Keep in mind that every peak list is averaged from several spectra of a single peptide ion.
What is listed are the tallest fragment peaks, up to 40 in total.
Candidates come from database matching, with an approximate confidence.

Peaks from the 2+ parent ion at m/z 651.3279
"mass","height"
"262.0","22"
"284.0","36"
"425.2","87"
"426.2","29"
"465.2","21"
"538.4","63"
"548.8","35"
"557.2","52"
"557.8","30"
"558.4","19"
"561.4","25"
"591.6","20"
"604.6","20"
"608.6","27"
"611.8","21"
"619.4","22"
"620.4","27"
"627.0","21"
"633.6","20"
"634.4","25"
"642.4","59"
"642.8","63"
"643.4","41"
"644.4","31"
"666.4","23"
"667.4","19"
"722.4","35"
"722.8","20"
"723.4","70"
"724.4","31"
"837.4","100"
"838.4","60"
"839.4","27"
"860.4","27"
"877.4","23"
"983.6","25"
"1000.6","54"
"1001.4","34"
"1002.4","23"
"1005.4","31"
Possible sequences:
1. TSLYNGQIYSR (confident)
PTMs: none | Calculated mass: 1300.6412 Da | Intensity explained: 52% | Residues whose order the peaks leave open: T1-S2, Y9-R11
Peak identities:
425.2	y3
426.2	y3 13C
465.2	b4
538.4	y4
557.2	y9 2+
642.8	precursor-H2O 2+
666.4	y5
723.4	y6
724.4	y6 13C
837.4	y7
838.4	y7 13C
860.4	b8-NH3
877.4	b8
1000.6	y8
1001.4	y8 13C

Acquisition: The analysed material came from Danio rerio. Which fragmentation method? CID. Fragment tolerance: 0.5 m/z.